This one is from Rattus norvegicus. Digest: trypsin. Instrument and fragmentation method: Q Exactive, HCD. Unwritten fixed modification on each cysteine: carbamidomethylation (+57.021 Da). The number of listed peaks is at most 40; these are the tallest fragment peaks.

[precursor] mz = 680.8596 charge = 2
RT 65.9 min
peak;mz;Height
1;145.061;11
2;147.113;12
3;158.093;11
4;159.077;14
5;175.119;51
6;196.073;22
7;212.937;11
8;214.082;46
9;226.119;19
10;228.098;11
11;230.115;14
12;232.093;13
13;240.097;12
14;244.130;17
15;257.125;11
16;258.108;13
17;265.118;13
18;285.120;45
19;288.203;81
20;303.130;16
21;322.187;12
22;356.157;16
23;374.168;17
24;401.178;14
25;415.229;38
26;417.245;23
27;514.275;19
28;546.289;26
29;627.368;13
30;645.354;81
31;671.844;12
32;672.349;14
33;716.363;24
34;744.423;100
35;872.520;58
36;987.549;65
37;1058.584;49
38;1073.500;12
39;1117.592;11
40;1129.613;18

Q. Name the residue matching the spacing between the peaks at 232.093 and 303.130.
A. Observed difference: 71.037. Matching residue: alanine (A). Residue mass: 71.037.

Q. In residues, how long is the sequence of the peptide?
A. 13 residues.

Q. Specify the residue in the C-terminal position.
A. The residue is arginine (R).

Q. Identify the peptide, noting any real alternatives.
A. GSSAADKVVEEIR, probability 99%

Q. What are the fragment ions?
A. y6 744.423; y2 288.203; y5 645.354; y8 987.549; y7 872.520; y1 175.119; y9 1058.584; b3-H2O 214.082; b4-H2O 285.120; y4 546.289; b8 716.363; y3 417.245; y10 1129.613; b5 374.168; int DK 244.130; b5-H2O 356.157; b4 303.130; int SAA 230.115; prec-NH3^2+ 672.349; int SA 159.077; int AAD 258.108; b3 232.093; b11 1073.500; b2 145.061; y1-NH3 158.093